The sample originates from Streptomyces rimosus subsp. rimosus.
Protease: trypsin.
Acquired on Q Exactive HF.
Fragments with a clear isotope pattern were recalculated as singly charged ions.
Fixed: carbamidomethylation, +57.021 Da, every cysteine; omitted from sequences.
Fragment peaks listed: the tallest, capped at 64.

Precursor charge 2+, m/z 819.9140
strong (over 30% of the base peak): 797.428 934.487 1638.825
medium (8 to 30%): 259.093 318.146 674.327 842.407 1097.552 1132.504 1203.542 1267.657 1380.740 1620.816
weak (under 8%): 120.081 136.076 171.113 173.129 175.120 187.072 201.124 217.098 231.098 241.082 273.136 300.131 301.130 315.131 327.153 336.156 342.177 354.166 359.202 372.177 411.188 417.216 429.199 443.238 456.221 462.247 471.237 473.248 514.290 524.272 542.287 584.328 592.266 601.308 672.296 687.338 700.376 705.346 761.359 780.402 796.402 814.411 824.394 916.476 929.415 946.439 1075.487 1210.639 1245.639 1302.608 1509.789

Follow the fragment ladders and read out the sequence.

Neutral mass 1637.813 Da (precursor m/z 819.9140, 2+).

From a start of water plus a proton (19.018), the y ions read from the C-terminal end:
y1 175.120: +156.102 = R
y3 359.202: +184.082 = maybe P + S; order not shown
y4 473.248: +114.046 = N
y5 601.308: +128.060 = Q
y6 700.376: +99.068 = V
y7 797.428: +97.052 = P
y8 934.487: +137.059 = H
y9 1097.552: +163.065 = Y
y10 1210.639: +113.087 = L/I
y11 1267.657: +57.018 = G
y12 1380.740: +113.083 = L/I
y13 1509.789: +129.049 = E
Remainder from the last y ion to MH+: 129.03 = E

Beginning at a proton (1.007), read the b ions from the N-terminus:
b2 259.093: +258.086 = tentatively E + E
b3 372.177: +113.084 = L/I
b4 429.199: +57.022 = G
b5 542.287: +113.088 = L/I
b6 705.346: +163.059 = Y
b7 842.407: +137.061 = H

Putting the steps together: EELGLYHPVQN{184.082}R. This is not a full sequence. L = Leu or Ile.

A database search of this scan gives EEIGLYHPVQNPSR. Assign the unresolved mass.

184.082: PS, 184.085 by calculation
The peptide's calculated mass is 1637.816 Da.

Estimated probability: 99%
Fragment ions:
mz,ion
136.076,Imm-Y
171.113,internal-IG
175.120,y1
231.098,a2
241.082,b2-H2O
259.093,b2
273.136,internal-YH-CO
301.130,internal-YH
342.177,y3-NH3
354.166,b3-H2O
359.202,y3
372.177,b3
411.188,b4-H2O
429.199,b4
456.221,y4-NH3
462.247,internal-HPVQ
471.237,internal-GLYH
473.248,y4
514.290,a5
524.272,b5-H2O
542.287,b5
601.308,y5
687.338,b6-H2O
700.376,y6
705.346,b6
780.402,y7-NH3
797.428,y7
814.411,a7
824.394,b7-H2O
842.407,b7
916.476,y8-H2O
934.487,y8
1097.552,y9
1210.639,y10
1267.657,y11
1380.740,y12
1509.789,y13
1638.825,precursor